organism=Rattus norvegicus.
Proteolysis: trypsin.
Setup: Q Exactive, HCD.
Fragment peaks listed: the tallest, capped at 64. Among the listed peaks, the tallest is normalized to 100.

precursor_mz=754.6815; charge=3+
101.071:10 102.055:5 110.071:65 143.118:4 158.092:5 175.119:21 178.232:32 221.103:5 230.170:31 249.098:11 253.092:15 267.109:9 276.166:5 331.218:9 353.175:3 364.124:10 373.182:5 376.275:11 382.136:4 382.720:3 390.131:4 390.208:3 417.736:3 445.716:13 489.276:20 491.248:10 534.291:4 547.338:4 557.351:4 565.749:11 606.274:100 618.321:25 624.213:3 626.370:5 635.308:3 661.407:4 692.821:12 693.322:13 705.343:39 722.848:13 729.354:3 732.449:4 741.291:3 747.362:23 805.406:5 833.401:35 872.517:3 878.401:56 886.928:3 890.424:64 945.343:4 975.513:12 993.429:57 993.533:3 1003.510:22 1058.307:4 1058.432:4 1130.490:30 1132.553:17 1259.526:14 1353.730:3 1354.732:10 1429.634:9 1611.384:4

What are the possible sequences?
{"(+229.16)-TC(+57.02)DVQGLEHDMEEVNTR": "99%"}

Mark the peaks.
606.274 -> b3, 110.071 -> Imm-H, 890.424 -> b6, 993.429 -> y8, 878.401 -> y7, 705.343 -> b4, 833.401 -> b5, 230.170 -> whole tag, 1130.490 -> y9, 618.321 -> y5, 747.362 -> y6, 1003.510 -> b7, 175.119 -> y1, 489.276 -> y4, 1132.553 -> b8, 253.092 -> int HD, 1259.526 -> y10, 693.322 -> b10++ isotope, 975.513 -> a7, 692.821 -> b10++, 565.749 -> y9++, 249.098 -> int EH-H2O, 364.124 -> int EHD-H2O, 491.248 -> b2, 101.071 -> Imm-Q, 331.218 -> b1, 1429.634 -> y12, 267.109 -> int EH, 158.092 -> y1-NH3, 276.166 -> y2, 805.406 -> a5, 102.055 -> Imm-E, 373.182 -> y3-NH3, 390.131 -> int MEE, 382.136 -> int EHD, 635.308 -> b9++, 729.354 -> y6-H2O, 390.208 -> y3

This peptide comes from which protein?
Microtubule-actin cross-linking factor 1 (Macf1, D3ZHV2), residues 3241 to 3257.

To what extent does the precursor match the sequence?
That is an error of -1.3 ppm, since the calculated m/z is 754.6825.

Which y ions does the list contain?
y1, y2, y3, y4, y5, y6, y7, y8, y9, y10 and y12.

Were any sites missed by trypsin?
None were missed.